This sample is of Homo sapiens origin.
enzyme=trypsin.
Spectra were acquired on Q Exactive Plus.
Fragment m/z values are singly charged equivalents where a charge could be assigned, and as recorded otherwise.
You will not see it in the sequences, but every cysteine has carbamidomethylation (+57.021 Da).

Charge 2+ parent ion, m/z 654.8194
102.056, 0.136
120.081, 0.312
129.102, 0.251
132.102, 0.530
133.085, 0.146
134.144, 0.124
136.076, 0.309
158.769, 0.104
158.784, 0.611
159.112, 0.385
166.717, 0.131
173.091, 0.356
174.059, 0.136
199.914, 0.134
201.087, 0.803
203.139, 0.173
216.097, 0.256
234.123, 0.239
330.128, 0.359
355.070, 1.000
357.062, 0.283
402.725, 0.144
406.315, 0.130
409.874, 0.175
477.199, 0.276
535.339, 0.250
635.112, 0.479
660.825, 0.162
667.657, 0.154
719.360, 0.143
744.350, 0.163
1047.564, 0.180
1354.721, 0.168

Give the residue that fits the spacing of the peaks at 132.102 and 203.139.
Gap 71.037: alanine (A), residue mass 71.037.

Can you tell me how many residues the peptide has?
12 residues.

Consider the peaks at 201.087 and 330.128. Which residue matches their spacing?
The gap amounts to 129.041; the matching residue is glutamate (E) at residue mass 129.043.

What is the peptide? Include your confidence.
- AEEFLTASQEAL, probability 99%

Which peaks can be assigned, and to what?
132.102: y1
203.139: y2
719.360: y7
201.087: b2
330.128: b3
477.199: b4
744.350: b7-H2O
173.091: a2
102.056: imm. E
120.081: imm. F

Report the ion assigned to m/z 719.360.
m/z 719.360 is y7: the last 7 residues (TASQEAL), charge 1+.

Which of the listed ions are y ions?
y1, y2 and y7.